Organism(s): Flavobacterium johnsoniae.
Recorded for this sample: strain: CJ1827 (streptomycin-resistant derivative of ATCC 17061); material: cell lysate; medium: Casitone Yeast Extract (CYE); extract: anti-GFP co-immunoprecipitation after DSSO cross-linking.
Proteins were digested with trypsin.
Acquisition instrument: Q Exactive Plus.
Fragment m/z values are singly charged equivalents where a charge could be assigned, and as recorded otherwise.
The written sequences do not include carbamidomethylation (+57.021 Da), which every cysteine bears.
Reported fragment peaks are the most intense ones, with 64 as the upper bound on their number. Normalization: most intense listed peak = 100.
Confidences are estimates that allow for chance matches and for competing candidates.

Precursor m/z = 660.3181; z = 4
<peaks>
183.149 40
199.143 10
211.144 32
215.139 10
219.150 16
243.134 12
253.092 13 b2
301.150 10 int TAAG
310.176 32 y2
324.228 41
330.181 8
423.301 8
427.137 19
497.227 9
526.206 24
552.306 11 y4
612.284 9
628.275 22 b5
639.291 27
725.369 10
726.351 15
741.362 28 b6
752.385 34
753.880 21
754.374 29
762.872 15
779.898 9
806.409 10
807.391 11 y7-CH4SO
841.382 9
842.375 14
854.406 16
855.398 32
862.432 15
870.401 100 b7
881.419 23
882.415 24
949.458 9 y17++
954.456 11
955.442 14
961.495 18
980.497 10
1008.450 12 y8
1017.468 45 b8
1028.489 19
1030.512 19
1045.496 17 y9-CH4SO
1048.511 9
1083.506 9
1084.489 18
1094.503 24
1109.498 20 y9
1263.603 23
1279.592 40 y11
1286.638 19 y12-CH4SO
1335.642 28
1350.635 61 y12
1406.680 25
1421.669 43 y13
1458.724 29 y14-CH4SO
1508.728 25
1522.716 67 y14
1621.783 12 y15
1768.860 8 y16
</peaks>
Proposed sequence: DHM[Dioxidation]VLLEFVTAAGITHGM[Oxidation]DELYK
How sure: very likely, 85%
Alternative assignments: other (long shot, 15%)
PTMs: dioxidation on M3 and oxidation on M18; Explained intensity: 43%; Backbone bonds with an ion: 13 of 22; Measured neutral mass: 2637.243 Da